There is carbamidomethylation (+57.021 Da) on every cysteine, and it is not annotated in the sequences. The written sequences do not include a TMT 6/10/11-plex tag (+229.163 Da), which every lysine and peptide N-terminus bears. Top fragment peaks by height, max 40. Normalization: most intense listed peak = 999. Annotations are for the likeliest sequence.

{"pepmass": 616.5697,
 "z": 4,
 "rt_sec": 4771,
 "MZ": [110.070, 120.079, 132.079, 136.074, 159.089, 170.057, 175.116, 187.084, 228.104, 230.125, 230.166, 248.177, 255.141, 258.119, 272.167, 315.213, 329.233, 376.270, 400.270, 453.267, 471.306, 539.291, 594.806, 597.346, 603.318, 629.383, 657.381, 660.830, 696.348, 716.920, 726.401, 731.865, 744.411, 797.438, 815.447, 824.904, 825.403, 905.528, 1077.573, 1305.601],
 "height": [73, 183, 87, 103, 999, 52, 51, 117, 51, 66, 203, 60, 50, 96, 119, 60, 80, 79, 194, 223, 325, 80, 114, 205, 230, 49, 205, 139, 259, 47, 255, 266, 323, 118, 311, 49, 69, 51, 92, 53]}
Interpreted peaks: y1 +R at 175.116; y2 +P at 272.167; y3(2+) +K at 315.213; y5 +FE at 905.528; y5(2+) at 453.267; y7 +GD at 1077.573; y7(2+) at 539.291; y8(2+) +Q at 603.318; y9(2+) +D at 660.830; y10(2+) +A at 696.348; y11(2+) +A at 731.865; y12(2+) +W at 824.904; b1 +V at 329.233; b2 +A at 400.270; b3 +A at 471.306; b4 +W at 657.381; b5 +S at 744.411; b6 +A at 815.447; y2-NH3 at 255.141; y8-NH3(2+) at 594.806; b5-H2O at 726.401; b6-H2O at 797.438; a4 at 629.383; int(AW-CO) at 230.125; int(AW) at 258.119; F immonium at 120.079; W immonium at 159.089; whole tag at 230.166; y12(2+) isotope at 825.403
Likeliest peptide: VAAWSAWAADQGDFEKPR (0.99)
PTMs: only the fixed ones | Chemical formula: C107[13C]8H169N27[15N]2O31 | Precursor error: -10.2 ppm | Bonds covered: 15 of 17 | Protein: Epidermal growth factor receptor kinase substrate 8 (Eps8, Q08509)

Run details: Species of origin: Mus musculus. Recorded for this sample: run type: fraction series; material: striatum; mixed conditions: vehicle + L-dopa and sitagliptin + L-dopa; fraction: fraction 11. The protein sample was treated with trypsin for digestion. The instrument in this experiment was Orbitrap Exploris 240; ions were fragmented by HCD.